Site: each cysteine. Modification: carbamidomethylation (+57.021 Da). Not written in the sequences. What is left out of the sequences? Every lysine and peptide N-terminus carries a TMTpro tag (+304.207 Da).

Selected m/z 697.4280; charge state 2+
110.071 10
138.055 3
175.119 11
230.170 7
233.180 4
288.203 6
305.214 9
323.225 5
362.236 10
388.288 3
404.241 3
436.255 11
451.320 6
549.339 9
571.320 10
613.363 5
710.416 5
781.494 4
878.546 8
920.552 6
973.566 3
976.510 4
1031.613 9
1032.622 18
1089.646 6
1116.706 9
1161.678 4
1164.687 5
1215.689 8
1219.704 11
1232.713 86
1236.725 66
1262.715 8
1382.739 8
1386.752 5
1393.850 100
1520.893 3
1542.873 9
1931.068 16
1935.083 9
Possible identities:
1) GPGPPPLLVSR [good]
Calculated monoisotopic mass: 1392.8414 Da
Intensity explained: 34%
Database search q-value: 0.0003
Protein match: Peroxisomal ATPase PEX6 (Pex6, P54777)
Organism: Rattus norvegicus
What each peak is: 175.12 y1; 305.21 tag ion; 362.24 b1; 613.36 b4; 710.42 b5; 781.49 y7; 878.55 y8; 920.55 b7; 1032.62 y10; 1393.85 prec

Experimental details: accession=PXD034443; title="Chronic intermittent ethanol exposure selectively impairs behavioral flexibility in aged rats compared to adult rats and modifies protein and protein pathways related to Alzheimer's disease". Sample species: Rattus norvegicus. Conditions of this sample: material: hippocampus; time: aged (70 weeks old at start); tmt mix: ethanol gavage and water gavage rats; fraction: 10. The digest was prepared with trypsin. The instrument used was Q Exactive HF.